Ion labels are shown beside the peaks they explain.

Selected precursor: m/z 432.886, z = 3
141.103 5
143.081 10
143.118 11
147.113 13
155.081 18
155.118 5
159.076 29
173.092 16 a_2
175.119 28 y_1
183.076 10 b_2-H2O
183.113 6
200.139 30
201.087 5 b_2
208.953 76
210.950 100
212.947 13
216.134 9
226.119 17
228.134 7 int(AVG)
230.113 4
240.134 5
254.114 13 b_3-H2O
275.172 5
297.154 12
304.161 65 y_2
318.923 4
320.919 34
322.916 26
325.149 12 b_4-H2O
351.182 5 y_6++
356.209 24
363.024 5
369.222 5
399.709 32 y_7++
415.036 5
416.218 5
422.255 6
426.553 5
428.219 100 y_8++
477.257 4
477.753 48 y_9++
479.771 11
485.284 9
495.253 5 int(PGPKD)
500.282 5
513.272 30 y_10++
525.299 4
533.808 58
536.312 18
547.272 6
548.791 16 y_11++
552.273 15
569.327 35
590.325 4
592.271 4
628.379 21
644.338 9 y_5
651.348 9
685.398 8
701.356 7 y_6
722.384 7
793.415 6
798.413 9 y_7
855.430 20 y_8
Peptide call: EAAAVGPGPKDER [high, 99%]
Molecular formula: C54H89N17O20
Cleavages seen: 9 of 12
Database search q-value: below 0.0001
Observed mass: 1295.636 Da
Residues the ladder does not order: E1-A2, P9-D11

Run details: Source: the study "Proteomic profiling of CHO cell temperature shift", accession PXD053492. The sample originates from Cricetulus griseus. The study asks how lowering culture temperature changes the proteome of a monoclonal antibody-producing CHO-K1 cell line. Shake-flask cultures were grown at 37 °C, and after 48 h some flasks were shifted to 31 °C while the others stayed at 37 °C. Cells were sampled for label-free LC-MS/MS proteomics. Recorded for this sample: strain: CHO-K1 (monoclonal antibody producing); material: cells; medium: SFM-II; treatment: temperature shift to 31 °C. Protein digestion was performed with trypsin. The fragmentation method was HCD, and the measurements were made on Orbitrap Eclipse.